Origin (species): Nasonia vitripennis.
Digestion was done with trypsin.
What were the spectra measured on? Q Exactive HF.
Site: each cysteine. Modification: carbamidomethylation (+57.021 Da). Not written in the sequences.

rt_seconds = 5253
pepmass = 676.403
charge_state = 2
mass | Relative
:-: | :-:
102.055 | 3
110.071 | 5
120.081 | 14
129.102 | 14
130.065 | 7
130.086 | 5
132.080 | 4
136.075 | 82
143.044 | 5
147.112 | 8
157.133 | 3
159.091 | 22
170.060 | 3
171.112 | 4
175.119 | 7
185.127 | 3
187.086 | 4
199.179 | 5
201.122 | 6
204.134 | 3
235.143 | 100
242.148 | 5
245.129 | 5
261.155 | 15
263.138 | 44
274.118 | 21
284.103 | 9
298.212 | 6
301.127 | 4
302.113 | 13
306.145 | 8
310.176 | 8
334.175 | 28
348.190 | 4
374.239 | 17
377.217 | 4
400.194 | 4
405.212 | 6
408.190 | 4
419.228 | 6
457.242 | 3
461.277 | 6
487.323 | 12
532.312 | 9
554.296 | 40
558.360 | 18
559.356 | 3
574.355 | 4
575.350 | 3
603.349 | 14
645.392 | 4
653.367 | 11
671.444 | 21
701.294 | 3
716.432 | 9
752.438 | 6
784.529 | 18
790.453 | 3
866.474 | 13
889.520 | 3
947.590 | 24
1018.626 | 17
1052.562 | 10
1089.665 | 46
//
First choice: YVAAYLLAILGGK (0.99)
Chemical formula: C66H106N14O16; Theoretical neutral mass: 1350.7911 Da; Share of listed intensity explained: 65%; Bonds covered: 11 of 12; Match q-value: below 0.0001; Protein's organism: Nasonia vitripennis; Residues whose order the peaks leave open: Y1-V2
Assignments:
- y1-H2O, 129.102
- y1-NH3, 130.086
- immonium Y, 136.075
- y1, 147.112
- internal LA-CO, 157.133
- internal VA, 171.112
- internal LA, 185.127
- y2, 204.134
- a2, 235.143
- internal VAA, 242.148
- b2-H2O, 245.129
- y3, 261.155
- b2, 263.138
- internal LLA, 298.212
- internal AAY, 306.145
- b3, 334.175
- internal AYL, 348.190
- y4, 374.239
- a4, 377.217
- b4, 405.212
- internal AAYL, 419.228
- internal AYLL, 461.277
- y5, 487.323
- y6, 558.360
- y7, 671.444
- y8, 784.529
- y9, 947.590
- y10, 1018.626
- y11, 1089.665
Probably co-isolated: DWWNVVPFYK (2+, m/z 677.34): b2 302.113, y2 310.176, y3 457.242, y4 554.296, y5 653.367, y6 752.438, y7 866.474